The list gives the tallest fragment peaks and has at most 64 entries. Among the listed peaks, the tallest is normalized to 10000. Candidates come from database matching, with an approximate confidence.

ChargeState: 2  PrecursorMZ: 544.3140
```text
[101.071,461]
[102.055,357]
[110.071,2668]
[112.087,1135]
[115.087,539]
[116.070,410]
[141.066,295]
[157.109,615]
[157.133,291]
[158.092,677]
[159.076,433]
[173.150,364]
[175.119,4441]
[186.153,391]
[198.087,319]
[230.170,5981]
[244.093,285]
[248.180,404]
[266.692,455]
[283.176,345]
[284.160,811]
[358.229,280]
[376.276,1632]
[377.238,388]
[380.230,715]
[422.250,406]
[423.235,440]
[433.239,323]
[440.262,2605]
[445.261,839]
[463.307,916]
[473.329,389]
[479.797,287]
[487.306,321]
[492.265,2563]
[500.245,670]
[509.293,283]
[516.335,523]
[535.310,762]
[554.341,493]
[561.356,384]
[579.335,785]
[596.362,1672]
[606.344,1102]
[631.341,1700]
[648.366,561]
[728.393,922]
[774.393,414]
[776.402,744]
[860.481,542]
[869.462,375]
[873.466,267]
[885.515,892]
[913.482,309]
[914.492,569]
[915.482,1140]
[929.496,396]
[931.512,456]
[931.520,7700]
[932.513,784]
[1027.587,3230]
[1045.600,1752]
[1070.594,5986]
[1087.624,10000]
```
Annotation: 112.087 R-NH3 immonium, 157.109 y1-H2O+, 158.092 y1-NH3+, 175.119 y1+, 230.170 whole tag, 377.238 b1+, 422.250 y4-H2O+, 423.235 y4-NH3+, 440.262 y4+, 492.265 b2+, 535.310 prec-H2O++, 579.335 y5-NH3+, 596.362 y5+, 631.341 b3-NH3+, 648.366 b3+, 728.393 b4-NH3+, 1087.624 prec+
Peptide: [TMT6plex]-FDRPPAR, 90%
Molecular formula: C46[13C]4H79N14[15N]O12
Theoretical neutral mass: 1086.6137 Da
Backbone bonds with an ion: 4 of 6
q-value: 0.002
Species: Homo sapiens

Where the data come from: Source organism: Homo sapiens. Sample details: material: esophageal biopsy; multiplexed: Barrett's esophagus, paired adjacent normal and non-Barrett's control biopsies. The sample was digested using trypsin. Acquisition instrument: Q Exactive HF-X. Multiply charged fragments may be listed at their singly charged m/z, since the data were charge-deconvoluted.